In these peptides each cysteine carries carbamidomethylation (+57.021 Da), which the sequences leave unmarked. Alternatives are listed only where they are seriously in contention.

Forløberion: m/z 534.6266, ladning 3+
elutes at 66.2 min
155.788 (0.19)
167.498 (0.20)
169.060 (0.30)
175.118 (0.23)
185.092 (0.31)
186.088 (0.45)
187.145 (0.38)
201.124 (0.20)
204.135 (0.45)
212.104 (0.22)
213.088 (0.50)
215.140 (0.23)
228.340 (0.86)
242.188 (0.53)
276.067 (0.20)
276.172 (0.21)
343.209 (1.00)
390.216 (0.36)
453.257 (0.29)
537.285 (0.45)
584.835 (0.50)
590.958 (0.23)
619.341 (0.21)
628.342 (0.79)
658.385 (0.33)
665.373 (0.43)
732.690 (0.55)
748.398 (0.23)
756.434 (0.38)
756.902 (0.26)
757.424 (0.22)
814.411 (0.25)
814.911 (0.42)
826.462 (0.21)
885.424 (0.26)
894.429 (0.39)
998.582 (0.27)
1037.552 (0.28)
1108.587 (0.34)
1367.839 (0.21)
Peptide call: ANTFVAELKGLDPAR, confident, 99%
Modifications: none; Calculated monoisotopic mass: 1600.8573 Da; Mass error: +0.4 ppm; Explained intensity: 32%; Cleavages seen: 8 of 14; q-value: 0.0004; Measured neutral mass: 1600.858 Da; Order taken from the database: A1-N2, V5-A6, E7-L8, G10-D12, P13-A14
Annotated peaks: y3 343.21, y6 628.34, y11^2 584.84, b2 186.09, y7 756.43, y12^2 658.39, b2-17 169.06, y9 998.58, y14-18^2 756.90, y1 175.12

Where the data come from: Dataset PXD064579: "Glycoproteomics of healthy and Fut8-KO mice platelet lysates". This sample is of Mus musculus origin. Sample conditions: material: platelet lysate; extract: HILIC glycopeptide enrichment of tryptic peptides. The enzyme used for digestion was trypsin. Acquisition: HCD on Orbitrap Exploris 480.